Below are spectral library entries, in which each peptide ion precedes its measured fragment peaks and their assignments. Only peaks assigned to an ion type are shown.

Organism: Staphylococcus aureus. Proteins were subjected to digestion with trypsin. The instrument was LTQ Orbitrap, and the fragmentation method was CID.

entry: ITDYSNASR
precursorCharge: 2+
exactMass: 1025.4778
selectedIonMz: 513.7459
peak_mz,Intensity (%),Ion
215.139,12,b2
262.152,10,y2
493.228,10,b4
504.741,49,parent-H2O++
534.263,15,y5
697.329,26,y6
812.354,100,y7
913.400,22,y8
Assignment confidence: firm, 99%

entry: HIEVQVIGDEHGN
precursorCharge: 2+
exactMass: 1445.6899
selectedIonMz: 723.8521
peak_mz,Intensity (%),Ion
223.156,12,a2
251.151,15,b2
362.182,14,b3-H2O
438.175,8,y4-H2O
456.189,7,y4
479.261,14,b4
607.323,12,b5
611.204,8,y6-NH3
628.233,62,y6
629.315,48,b11++
657.826,24,b12++
706.388,43,b6
715.341,66,parent-NH3++
741.317,47,y7
819.472,64,b7
840.386,17,y8
951.421,12,y9-NH3
968.449,14,y9
991.523,38,b9
1067.514,31,y10
1120.561,34,b10
1179.528,17,y11-NH3
1196.555,100,y11
Assignment confidence: firm, 99%